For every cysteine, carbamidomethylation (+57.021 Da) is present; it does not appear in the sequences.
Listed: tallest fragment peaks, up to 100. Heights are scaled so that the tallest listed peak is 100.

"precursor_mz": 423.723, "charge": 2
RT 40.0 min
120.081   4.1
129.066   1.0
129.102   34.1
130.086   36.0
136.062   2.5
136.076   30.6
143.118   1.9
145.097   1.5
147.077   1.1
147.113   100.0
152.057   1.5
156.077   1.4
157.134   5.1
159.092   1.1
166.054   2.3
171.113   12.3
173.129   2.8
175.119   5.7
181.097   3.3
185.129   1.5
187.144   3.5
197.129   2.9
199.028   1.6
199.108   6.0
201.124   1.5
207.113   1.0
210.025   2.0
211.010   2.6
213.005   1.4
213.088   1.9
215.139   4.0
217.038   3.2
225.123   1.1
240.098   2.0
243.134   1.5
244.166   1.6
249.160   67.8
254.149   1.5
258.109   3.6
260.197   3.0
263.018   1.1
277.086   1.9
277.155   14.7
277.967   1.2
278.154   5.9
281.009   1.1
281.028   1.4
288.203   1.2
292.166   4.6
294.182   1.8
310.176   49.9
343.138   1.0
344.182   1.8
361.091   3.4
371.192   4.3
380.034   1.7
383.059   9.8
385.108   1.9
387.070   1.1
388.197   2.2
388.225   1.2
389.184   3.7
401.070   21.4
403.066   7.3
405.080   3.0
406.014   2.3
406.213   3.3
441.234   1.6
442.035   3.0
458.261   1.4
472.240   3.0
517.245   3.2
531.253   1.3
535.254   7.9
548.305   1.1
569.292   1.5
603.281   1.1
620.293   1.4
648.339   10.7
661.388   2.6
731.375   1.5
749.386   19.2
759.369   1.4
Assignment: PTIEQMK, probability 0.99
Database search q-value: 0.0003 | Protein: Mitogen-activated protein kinase 1 (MAPK1, P28482) | Protein positions: 93-99 | Taxon: Homo sapiens | Measured neutral mass: 845.431 Da | Specificity: one end was not made by the enzyme | Stretches of unproven order: none
Fragment ions: y1 = 147.113, y1-17 = 130.086, y1-18 = 129.102, y6 = 749.386, a2 = 171.113, y5 = 648.339, y4 = 535.254, b2 = 199.108, y2 = 278.154, int. IEQ = 371.192, y3-17 = 389.184, b2-18 = 181.097, y3 = 406.213, y4-18 = 517.245, int. TIEQ = 472.240, int. TIE = 344.182, b3-18 = 294.182, b4 = 441.234, y6-18 = 731.375, b5 = 569.292

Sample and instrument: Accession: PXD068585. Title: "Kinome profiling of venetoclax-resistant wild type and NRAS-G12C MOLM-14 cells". The sample under study is from Homo sapiens. The sample: strain: MOLM-14; material: cells; genotype: NRAS G12C; extract: multiplexed kinase inhibitor bead enrichment. The proteins underwent trypsin digestion. MS instrument: Q Exactive HF | fragmentation: HCD.